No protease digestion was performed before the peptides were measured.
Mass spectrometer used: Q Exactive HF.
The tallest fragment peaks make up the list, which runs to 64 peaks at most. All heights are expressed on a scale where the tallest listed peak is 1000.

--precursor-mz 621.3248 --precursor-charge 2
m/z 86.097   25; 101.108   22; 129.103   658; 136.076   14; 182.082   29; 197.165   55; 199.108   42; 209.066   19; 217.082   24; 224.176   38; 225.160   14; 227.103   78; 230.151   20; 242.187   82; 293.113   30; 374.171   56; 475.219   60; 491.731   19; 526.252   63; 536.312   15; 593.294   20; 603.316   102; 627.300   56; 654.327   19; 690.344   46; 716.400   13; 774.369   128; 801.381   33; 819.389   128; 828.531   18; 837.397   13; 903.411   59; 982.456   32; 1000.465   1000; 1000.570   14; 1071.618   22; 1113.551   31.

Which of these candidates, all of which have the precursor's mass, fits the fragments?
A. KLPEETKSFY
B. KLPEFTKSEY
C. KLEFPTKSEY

Choose B, KLPEFTKSEY. Totals of matched b and y ions: 6 for A, 9 for B and 7 for C.

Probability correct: 99%
Identified fragments: 86.097 (L/I immonium), 101.108 (a1), 136.076 (Y immonium), 182.082 (y1), 199.108 (internal PE-CO), 217.082 (internal SE), 224.176 (b2-H2O), 225.160 (b2-NH3), 227.103 (internal PE), 230.151 (internal TK), 242.187 (b2), 293.113 (y2-H2O), 374.171 (internal PEF), 475.219 (internal PEFT), 491.731 (y8-H2O++), 526.252 (y4), 603.316 (internal PEFTK), 627.300 (y5), 690.344 (internal PEFTKS), 716.400 (b6), 774.369 (y6), 903.411 (y7), 982.456 (y8-H2O), 1000.465 (y8), 1113.551 (y9)